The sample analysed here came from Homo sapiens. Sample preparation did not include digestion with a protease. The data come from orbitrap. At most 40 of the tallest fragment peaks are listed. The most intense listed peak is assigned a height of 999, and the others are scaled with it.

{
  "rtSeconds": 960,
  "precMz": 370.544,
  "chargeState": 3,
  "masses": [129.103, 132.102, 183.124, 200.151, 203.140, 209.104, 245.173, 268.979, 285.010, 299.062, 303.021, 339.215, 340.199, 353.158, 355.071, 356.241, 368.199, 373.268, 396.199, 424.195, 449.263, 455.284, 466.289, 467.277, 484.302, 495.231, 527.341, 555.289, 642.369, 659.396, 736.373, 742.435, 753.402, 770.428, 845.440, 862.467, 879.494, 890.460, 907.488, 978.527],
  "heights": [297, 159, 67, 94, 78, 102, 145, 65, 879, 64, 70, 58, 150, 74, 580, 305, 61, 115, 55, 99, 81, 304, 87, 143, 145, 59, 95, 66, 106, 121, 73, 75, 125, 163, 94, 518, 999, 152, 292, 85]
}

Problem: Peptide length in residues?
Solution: Number of residues: 10.

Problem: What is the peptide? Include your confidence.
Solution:
#1 RAKQASQHAL	very strong, 99%

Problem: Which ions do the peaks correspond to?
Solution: y1 132.102, a2 200.151, y2 203.140, b3-NH3 339.215, y3 340.199, int SQH 353.158, b3 356.241, int ASQH 424.195, b4-H2O 466.289, b4-NH3 467.277, b4 484.302, y5 555.289, b6 642.369, y7-H2O 736.373, a7 742.435, b7-NH3 753.402, b7 770.428, a8 879.494, b8-NH3 890.460, b8 907.488, b9 978.527

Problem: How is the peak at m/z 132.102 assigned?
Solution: Peak m/z 132.102 -> y1: the last residue (L), charge 1+.